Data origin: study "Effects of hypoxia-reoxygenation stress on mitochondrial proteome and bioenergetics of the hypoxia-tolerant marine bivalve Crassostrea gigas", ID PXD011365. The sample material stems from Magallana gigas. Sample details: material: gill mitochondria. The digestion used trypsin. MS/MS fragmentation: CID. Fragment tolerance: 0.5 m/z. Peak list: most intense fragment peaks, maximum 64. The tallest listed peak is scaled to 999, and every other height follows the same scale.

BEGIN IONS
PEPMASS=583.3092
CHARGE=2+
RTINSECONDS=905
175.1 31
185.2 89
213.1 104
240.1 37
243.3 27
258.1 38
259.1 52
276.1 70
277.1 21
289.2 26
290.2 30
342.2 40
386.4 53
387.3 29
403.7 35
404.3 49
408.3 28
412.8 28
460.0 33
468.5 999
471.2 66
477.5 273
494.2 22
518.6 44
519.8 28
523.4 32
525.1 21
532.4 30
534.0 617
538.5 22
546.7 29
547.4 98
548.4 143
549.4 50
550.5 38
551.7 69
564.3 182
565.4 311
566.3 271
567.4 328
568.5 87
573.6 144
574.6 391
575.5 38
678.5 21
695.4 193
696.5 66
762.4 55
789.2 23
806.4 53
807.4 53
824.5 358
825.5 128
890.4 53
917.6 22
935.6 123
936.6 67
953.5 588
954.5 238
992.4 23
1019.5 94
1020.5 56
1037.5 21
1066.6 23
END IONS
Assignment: VLEEKYQEK [confident]
PTMs: none | Molecular formula: C52H84N12O18 | Calculated monoisotopic mass: 1164.6027 Da | Error: +1.0 ppm | Matched intensity: 57% | Cleavages seen: 8 of 8 | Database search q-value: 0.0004 | Protein's organism: Magallana gigas | Observed mass: 1164.604 Da
Assigned peaks:
y8(2+) 534.0
y7 953.5
precursor-18(2+) 574.6
y6 824.5
y4 567.4
y7(2+) 477.5
y7 isotope 954.5
y5 695.4
y6 isotope 825.5
b2 213.1
b8 1019.5
a2 185.2
y4 isotope 568.5
y2 276.1
b4 471.2
y5 isotope 696.5
b8 isotope 1020.5
b6 762.4
y6-17 807.4
y6-18 806.4
b7 890.4
y2-17 259.1
y3 404.3
b3 342.2
y2-18 258.1
y6(2+) 412.8
y8 1066.6